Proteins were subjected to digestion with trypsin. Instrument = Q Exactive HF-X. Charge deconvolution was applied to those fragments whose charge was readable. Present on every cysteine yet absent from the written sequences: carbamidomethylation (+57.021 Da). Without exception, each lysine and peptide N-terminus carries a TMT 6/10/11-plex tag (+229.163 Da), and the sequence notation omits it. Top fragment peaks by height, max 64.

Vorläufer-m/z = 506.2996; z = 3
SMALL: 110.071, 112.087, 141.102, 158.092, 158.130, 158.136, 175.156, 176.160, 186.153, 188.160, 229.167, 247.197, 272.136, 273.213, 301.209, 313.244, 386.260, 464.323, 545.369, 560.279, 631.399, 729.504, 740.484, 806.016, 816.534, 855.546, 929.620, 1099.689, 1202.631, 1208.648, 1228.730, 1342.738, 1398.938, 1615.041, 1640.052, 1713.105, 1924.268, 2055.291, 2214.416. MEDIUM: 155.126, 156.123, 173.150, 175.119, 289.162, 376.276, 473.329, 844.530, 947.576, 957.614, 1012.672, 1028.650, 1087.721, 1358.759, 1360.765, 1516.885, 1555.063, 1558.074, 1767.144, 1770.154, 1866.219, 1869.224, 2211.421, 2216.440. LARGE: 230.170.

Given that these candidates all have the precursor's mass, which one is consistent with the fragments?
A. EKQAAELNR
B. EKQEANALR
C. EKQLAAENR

Candidate C. Series b and y, matched ions: 4 for A, 2 for B and 8 for C.

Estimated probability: 0.99
Assignments: 112.087 [R-NH3 immonium], 158.092 [y(1)-NH3], 175.119 [y(1)], 230.170 [tag ion], 272.136 [y(2)-NH3], 289.162 [y(2)], 560.279 [y(5)], 816.534 [a(3)], 844.530 [b(3)], 929.620 [a(4)], 957.614 [b(4)], 1028.650 [b(5)], 1099.689 [b(6)], 1228.730 [b(7)], 1516.885 [p]